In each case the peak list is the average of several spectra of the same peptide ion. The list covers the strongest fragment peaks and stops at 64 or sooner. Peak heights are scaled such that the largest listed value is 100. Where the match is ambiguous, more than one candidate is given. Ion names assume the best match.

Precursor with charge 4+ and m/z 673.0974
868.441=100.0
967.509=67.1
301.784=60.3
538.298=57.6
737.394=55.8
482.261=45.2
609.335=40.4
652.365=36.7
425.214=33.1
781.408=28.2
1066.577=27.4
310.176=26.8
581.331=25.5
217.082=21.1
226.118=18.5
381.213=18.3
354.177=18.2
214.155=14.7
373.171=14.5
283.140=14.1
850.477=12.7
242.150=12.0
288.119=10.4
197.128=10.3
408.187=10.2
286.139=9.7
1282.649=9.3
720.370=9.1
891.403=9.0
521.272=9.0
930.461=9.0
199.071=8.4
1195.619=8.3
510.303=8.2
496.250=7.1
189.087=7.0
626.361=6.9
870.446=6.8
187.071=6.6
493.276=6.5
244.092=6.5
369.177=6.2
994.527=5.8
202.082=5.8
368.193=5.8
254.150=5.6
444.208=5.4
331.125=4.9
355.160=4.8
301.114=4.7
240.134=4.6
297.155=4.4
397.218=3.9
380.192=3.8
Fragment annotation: y8 = 868.44, y9 = 967.51, b6 = 538.30, b8 = 737.39, y4 = 482.26, b7 = 609.34, y6 = 652.37, b5 = 425.21, y7 = 781.41, y10 = 1066.58, y2 = 310.18, y5 = 581.33, int. SE = 217.08, int. PQ = 226.12, y3 = 381.21, b4 = 354.18, int. QI-CO = 214.16, int. SGLD = 373.17, b3 = 283.14, b9 = 850.48, int. QI = 242.15, int. SEA = 288.12, b5-NH3 = 408.19, int. GLD = 286.14, y12 = 1282.65, b8-NH3 = 720.37, b6-NH3 = 521.27, int. SE-H2O = 199.07, y11 = 1195.62, a6 = 510.30, int. SE-CO = 189.09, int. DA = 187.07, b11 = 994.53, int. NS = 202.08, int. PQAA = 368.19, int. NSE = 331.13, int. DAN = 301.11, int. PQA = 297.16, a5 = 397.22
Sequences that fit:
* GPQAALAQISGLDANSEVVSEAVTAYK (confidence 99%)
Modified residues: none; Molecular formula: C116H189N31O42; Intensity explained: 84%; Cleavages seen: 19 of 26; Protein match: Mannitol-1-phosphate 5-dehydrogenase (mtlD, P09424); Residues: 353-379; Residues the ladder does not order: G1-Q3, S10-G11, L12-N15, Y26-K27

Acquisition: Sampled organism(s): Escherichia coli. MS/MS fragmentation: HCD.